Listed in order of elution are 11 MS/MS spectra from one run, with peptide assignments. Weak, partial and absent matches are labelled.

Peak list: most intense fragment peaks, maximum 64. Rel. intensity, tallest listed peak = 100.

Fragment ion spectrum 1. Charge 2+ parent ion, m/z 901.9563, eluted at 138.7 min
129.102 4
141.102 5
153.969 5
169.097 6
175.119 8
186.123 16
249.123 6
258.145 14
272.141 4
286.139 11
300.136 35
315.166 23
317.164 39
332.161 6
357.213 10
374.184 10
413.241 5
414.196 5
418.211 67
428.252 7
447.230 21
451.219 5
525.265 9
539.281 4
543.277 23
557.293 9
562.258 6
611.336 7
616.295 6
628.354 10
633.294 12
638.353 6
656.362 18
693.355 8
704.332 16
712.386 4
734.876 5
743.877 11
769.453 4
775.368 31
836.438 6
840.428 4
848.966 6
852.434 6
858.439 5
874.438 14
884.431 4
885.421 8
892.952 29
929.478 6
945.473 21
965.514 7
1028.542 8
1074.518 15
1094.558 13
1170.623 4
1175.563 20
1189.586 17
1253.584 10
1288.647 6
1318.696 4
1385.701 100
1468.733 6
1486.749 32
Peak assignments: 175.12 y1 +R, 447.23 y4 +SQG, 562.26 y5 +D, 633.29 y6 +A, 704.33 y7 +A, 775.37 y8 +A, 874.44 y9 +V, 945.47 y10 +A, 1074.52 y11 +E, 1175.56 y12 +T, 1288.65 y13 +L, 1385.70 y14 +P, 693.36 y14(2+), 1486.75 y15 +T, 743.88 y15(2+), 836.44 y16(2+) +K[+57.0215], 317.16 b2 +MK[+57.0215], 418.21 b3 +T, 628.35 b5 +PL, 858.44 b7 +TE, 929.48 b8 +A, 1028.54 b9 +V, 1170.62 b11 +AA, 1468.73 y15-H2O, 734.88 y15-H2O(2+), 300.14 b2-NH3, 840.43 b7-H2O, 892.95 parent-H2O(2+), 413.24 internal TPLT, 611.34 internal PLTEAV
Best candidate: MK[+57.0215]TPLTEAVAAADSQGR
Conf.: moderate
Other candidates: [+57.0215]-MKTPLTEAVAAADSQGR - very low

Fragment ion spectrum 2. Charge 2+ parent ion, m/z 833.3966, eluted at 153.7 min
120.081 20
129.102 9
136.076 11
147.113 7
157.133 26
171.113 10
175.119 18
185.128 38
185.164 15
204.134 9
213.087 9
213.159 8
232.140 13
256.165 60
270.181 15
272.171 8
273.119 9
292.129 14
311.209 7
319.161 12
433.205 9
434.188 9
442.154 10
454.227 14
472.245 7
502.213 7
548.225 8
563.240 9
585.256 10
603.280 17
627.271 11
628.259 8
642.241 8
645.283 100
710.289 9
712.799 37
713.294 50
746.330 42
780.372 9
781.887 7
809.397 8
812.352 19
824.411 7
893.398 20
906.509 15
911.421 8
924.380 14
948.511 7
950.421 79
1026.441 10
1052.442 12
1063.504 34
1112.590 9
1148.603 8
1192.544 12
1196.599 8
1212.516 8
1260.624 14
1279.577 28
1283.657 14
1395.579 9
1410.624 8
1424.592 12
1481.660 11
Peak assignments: 147.11 y1 +K, 204.13 y2 +G, 319.16 y3 +D, 434.19 y4 +N[+0.9840], 548.23 y5 +N, 645.28 y6 +P, 746.33 y7 +T, 893.40 y8 +F, 950.42 y9 +G, 1063.50 y10 +L, 1192.54 y11 +E, 1279.58 y12 +S, 1410.62 y13 +M, 1481.66 y14 +A, 185.13 b2 +AI, 256.17 b3 +A, 603.28 b6 +MSE, 129.10 y1-H2O, 627.27 y6-H2O, 628.26 y6-NH3, 157.13 a2, 171.11 internal LG, 442.15 internal PNN[+0.9840]D, 120.08 imm(F)
Best candidate: AIAMSELGFTPNN[+0.9840]DGK
Conf.: moderate
Other candidates: AIAMSELGFTPN[+0.9840]NDGK - very low

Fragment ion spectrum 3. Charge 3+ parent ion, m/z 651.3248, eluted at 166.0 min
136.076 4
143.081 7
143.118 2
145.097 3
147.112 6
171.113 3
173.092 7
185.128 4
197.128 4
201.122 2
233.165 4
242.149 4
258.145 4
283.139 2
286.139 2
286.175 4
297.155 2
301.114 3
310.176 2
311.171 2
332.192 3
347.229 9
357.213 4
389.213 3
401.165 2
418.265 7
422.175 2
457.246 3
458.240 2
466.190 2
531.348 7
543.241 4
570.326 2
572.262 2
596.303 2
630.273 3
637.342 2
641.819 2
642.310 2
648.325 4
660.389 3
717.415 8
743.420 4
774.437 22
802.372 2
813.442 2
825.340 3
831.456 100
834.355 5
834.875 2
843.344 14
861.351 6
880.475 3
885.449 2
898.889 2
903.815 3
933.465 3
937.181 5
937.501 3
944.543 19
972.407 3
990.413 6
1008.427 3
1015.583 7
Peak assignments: 147.11 y1 +K, 347.23 y3 +SL, 418.27 y4 +A, 531.35 y5 +L, 660.39 y6 +E, 717.42 y7 +G, 774.44 y8 +G, 831.46 y9 +G, 944.54 y10 +I, 143.08 b2 +AA, 242.15 b3 +V, 543.24 b6 +S[+27.9949]AD, 630.27 b7 +S, 861.35 b10 +SGS, 1008.43 b11 +F, 201.12 y4-NH3(2+), 813.44 y9-H2O, 843.34 b10-H2O, 990.41 b11-H2O, 143.12 internal AV-CO, 171.11 internal AV, 185.13 internal LA, 286.14 internal AVS[+27.9949], 301.11 internal GGGE, 401.17 internal VS[+27.9949]AD
Best candidate: AAVS[+27.9949]ADSSGSFIGGGELASLK
Conf.: low
Other candidates: AAVSADS[+27.9949]SGSFIGGGELASLK - very low

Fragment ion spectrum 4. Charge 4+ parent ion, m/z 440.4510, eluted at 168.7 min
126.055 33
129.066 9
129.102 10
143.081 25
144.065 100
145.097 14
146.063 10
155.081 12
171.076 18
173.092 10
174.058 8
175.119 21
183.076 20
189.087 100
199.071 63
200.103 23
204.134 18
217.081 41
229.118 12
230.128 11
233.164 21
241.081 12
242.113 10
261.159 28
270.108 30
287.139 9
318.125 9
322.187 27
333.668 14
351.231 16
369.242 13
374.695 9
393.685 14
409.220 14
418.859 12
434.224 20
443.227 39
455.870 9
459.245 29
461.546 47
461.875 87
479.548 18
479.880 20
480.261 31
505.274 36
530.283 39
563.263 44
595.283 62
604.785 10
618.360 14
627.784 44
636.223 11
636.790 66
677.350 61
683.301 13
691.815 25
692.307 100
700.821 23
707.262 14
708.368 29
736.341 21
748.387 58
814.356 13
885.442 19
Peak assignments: 175.12 y1 +R, 322.19 y2 +F, 459.25 y3 +H, 230.13 y3(2+), 530.28 y4 +A, 677.35 y5 +F, 748.39 y6 +A, 374.70 y6(2+), 885.44 y7 +H, 443.23 y7(2+), 636.79 y10(2+) +ET[+27.9949]E, 700.82 y11(2+) +Q, 736.34 y12(2+) +A, 217.08 b2 +DT, 563.26 y9-H2O(2+), 627.78 y10-H2O(2+), 691.82 y11-H2O(2+), 692.31 y11-NH3(2+), 199.07 b2-H2O, 270.11 b3-H2O, 189.09 a2, 143.08 internal AA, 145.10 internal TA-CO, 155.08 internal TA-H2O, 173.09 internal TA, 200.10 internal AQ
Best candidate: DTAAQET[+27.9949]EHAFAHFR
Conf.: high
Theoretical neutral mass: 1757.7758 Da; Precursor mass error: -0.5 ppm; Cleavages seen: 11 of 14

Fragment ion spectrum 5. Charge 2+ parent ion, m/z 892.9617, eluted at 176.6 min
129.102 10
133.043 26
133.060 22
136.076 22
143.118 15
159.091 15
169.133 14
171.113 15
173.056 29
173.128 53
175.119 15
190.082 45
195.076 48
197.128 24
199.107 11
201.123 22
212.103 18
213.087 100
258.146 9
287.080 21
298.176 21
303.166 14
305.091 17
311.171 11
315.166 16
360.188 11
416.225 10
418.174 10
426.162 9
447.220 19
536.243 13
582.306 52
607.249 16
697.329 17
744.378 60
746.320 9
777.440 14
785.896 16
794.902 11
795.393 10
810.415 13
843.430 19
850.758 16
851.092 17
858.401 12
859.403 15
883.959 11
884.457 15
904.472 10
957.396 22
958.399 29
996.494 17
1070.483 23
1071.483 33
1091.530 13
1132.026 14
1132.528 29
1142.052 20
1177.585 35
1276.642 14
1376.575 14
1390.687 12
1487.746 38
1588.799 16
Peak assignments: 175.12 y1 +R, 416.23 y4 +GPS, 1177.59 y11, 1276.64 y12 +V, 1390.69 y13 +N, 1487.75 y14 +P, 744.38 y14(2+), 1588.80 y15 +T, 794.90 y15(2+), 843.43 y16(2+) +P, 197.13 b2 +VP, 298.18 b3 +T, 785.90 y15-H2O(2+), 169.13 a2, 883.96 parent-H2O(2+), 884.46 parent-NH3(2+), 311.17 internal PNV
Best candidate: VPTPNVS[+27.9949]AVDLTFGPSR
Conf.: low
Other candidates: VPTPNVSAVDLT[+27.9949]FGPSR - very low

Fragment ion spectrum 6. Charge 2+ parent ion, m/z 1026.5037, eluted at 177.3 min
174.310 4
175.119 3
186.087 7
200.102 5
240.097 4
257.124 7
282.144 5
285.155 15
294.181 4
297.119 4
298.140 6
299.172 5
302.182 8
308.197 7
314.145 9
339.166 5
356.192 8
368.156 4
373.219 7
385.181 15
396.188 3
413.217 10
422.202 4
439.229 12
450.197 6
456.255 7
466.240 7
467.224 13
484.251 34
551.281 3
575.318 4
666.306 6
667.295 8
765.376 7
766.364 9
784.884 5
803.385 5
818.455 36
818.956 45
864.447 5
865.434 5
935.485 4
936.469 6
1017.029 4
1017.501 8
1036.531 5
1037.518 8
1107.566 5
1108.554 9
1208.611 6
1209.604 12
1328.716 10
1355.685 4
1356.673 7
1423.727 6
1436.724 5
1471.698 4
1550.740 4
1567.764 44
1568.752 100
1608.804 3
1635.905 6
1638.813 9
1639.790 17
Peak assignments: 294.18 y2 +FK, 667.30 y5 +DQ[+0.9840]E, 766.36 y6 +V, 865.43 y7 +V, 936.47 y8 +A, 1037.52 y9 +T, 1108.55 y10 +A, 1209.60 y11 +T, 1356.67 y12 +F, 1471.70 y13 +D, 1568.75 y14 +P, 784.88 y14(2+), 1639.79 y15 +A, 285.16 b3 +VGQ, 413.22 b4 +Q, 484.25 b5 +A, 1550.74 y14-H2O, 396.19 b4-NH3, 466.24 b5-H2O, 467.22 b5-NH3, 456.26 a5, 1017.50 parent-H2O(2+), 186.09 internal GQ, 200.10 internal QA, 257.12 internal QQ, 314.15 internal GQQ, 385.18 internal GQQA
Best candidate: VGQQAPDFTATAVVDQ[+0.9840]EFK
Conf.: moderate

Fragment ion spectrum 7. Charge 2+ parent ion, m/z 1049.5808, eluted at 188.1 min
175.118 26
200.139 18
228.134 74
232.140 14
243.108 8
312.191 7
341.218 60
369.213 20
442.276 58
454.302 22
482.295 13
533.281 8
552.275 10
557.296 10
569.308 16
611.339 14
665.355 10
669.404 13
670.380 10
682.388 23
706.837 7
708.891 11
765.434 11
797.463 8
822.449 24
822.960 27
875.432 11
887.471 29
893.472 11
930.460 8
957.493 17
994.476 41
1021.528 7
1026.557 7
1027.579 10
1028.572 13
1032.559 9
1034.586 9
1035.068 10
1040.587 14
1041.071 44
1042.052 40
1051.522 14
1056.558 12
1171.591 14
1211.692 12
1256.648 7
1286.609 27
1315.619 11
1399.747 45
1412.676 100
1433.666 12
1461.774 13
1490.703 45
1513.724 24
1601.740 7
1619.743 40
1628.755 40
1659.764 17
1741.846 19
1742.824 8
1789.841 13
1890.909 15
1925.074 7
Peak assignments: 175.12 y1 +R, 533.28 y4 +PNF, 887.47 y8, 708.89 y12(2+), 765.43 y13(2+) +L, 822.45 y14(2+) +N, 228.13 b2 +[+57.0215]-GL, 341.22 b3 +I, 569.31 b5 +NN, 682.39 b6 +L, 1211.69 b10, 1399.75 y12-NH3, 552.28 b5-NH3, 665.36 b6-NH3, 822.96 b15-H2O(2+), 200.14 a2, 1041.07 parent-NH3(2+)
Best candidate: [+57.0215]-GLINNLPLYRPGISPNFR
Conf.: very low

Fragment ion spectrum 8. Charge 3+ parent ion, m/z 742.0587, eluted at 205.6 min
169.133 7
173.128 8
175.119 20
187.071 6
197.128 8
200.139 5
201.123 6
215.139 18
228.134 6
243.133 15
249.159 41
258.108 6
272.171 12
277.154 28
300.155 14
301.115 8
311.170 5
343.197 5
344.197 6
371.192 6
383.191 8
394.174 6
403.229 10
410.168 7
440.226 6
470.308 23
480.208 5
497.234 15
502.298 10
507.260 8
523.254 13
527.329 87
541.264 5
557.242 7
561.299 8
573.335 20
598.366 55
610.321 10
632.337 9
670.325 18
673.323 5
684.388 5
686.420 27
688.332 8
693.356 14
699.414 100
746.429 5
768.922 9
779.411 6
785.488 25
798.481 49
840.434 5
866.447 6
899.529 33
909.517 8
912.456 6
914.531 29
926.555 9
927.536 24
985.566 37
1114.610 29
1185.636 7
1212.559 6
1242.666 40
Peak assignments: none
Best candidate: unknown

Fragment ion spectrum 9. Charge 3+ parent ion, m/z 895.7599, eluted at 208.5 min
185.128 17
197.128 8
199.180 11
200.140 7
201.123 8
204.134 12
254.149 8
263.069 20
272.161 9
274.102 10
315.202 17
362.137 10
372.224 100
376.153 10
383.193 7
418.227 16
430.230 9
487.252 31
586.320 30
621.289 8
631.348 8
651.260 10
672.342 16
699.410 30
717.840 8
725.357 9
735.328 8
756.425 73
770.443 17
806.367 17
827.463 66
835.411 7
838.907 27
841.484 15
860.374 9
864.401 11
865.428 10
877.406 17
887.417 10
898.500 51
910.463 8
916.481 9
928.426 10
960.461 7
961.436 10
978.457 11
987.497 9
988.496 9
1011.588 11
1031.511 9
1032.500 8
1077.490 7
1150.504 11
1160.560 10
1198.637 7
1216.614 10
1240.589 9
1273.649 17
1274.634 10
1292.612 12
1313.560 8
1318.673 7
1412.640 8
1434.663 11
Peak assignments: 204.13 y1 +K[+57.0215], 372.22 y3 +PA, 487.25 y4 +D, 586.32 y5 +V, 699.41 y6 +I, 756.43 y7 +G, 827.46 y8 +A, 898.50 y9 +A, 1011.59 y10 +L, 1273.65 y12 +DM[+15.9949], 185.13 b2 +AI, 272.16 b3 +S, 621.29 b6 +EGY, 735.33 b7 +N, 806.37 b8 +A, 877.41 b9 +A, 978.46 b10 +T, 1150.50 b12 +GD, 1313.56 b13 +Y, 1412.64 b14 +V, 254.15 b3-H2O, 383.19 b4-H2O, 860.37 b9-NH3, 961.44 b10-NH3, 201.12 internal IS, 263.07 internal DM[+15.9949], 274.10 internal SEG, 362.14 internal VDM[+15.9949], 376.15 internal DM[+15.9949]L
Best candidate: AISEGYNAATGDYVDM[+15.9949]LAAGIVDPAK[+57.0215]
Conf.: low
Other candidates: AISEGYNAATGDYVDM[+15.9949]LAAGIVD[+57.0215]PAK - very low

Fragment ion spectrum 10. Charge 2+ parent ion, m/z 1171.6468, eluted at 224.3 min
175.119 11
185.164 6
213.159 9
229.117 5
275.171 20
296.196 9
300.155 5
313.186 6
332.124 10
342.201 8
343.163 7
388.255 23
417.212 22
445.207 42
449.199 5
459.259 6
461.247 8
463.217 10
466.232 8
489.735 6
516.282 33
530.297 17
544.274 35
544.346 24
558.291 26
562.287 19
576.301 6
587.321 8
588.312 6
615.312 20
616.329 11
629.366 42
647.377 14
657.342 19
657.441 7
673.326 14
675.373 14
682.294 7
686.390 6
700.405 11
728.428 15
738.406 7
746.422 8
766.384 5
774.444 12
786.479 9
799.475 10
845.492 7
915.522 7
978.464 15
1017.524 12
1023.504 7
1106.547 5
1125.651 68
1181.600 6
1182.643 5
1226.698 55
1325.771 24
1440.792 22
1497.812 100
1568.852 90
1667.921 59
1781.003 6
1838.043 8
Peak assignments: 275.17 y3 +GAK, 388.26 y4 +I, 544.35 y6 +GV, 786.48 y8 +EI, 915.52 y9 +E, 1125.65 y11 +PI, 1226.70 y12 +T, 1325.77 y13 +V, 1440.79 y14 +D, 1497.81 y15 +G, 1568.85 y16 +A, 1667.92 y17 +V, 1781.00 y18 +I, 1838.04 y19 +G, 213.16 b2 +LV, 342.20 b3 +T[+27.9949], 562.29 b5 +YG, 675.37 b6 +I, 774.44 b7 +V, 1017.52 b10 +AGD, 544.27 b5-H2O, 185.16 a2, 647.38 a6, 229.12 internal VT[+27.9949], 300.16 internal EIG, 343.16 internal VAGD, 463.22 internal T[+27.9949]YGI
Best candidate: LVT[+27.9949]YGIVAGDVTPIEEIGVIGAK
Conf.: moderate

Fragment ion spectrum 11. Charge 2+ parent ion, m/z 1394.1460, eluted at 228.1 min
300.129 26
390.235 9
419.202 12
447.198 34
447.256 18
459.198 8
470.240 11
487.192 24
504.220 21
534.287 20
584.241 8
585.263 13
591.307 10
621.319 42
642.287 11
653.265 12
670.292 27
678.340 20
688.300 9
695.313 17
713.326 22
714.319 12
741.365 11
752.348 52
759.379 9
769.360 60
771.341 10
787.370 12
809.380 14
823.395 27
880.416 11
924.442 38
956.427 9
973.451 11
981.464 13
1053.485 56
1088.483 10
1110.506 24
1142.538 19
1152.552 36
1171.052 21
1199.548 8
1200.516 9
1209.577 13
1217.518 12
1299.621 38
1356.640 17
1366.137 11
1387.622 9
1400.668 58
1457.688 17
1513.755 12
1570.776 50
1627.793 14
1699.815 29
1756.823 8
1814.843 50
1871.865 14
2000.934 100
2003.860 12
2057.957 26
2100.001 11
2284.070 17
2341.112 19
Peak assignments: 390.24 y4, 447.26 y5 +G, 534.29 y6 +S, 621.32 y7 +S, 823.40 y9 +AM, 924.44 y10 +T, 1053.49 y11 +E, 1152.55 y12 +V, 1299.62 y13 +F, 1400.67 y14 +T, 1513.76 y15 +L, 1570.78 y16 +G, 1699.82 y17 +E, 1814.84 y18 +D, 2000.93 y19 +W, 2100.00 y20 +V, 2284.07 y22 +PS, 1142.54 y22(2+), 2341.11 y23 +G, 1171.05 y23(2+), 300.13 b3 +[+57.0215]-AGN, 447.20 b4 +F, 504.22 b5 +G, 688.30 b7 +PS, 787.37 b8 +V, 973.45 b9 +W, 1088.48 b10 +D, 1217.52 b11 +E, 1387.62 b13 +GL, 487.19 b5-NH3, 584.24 b6-NH3, 670.29 b7-H2O, 769.36 b8-H2O, 956.43 b9-NH3, 419.20 a4, 759.38 a8, 470.24 internal PSVW, 585.26 internal PSVWD
Best candidate: [+57.0215]-AGNFGPSVWDEGLTFVETAMSSGGSVK
Conf.: very low

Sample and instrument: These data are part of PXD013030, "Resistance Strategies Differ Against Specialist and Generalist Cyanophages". Sample details: organism: Synechococcus; treatment: uninfected. Proteolysis: trypsin. Setup: Q Exactive, HCD.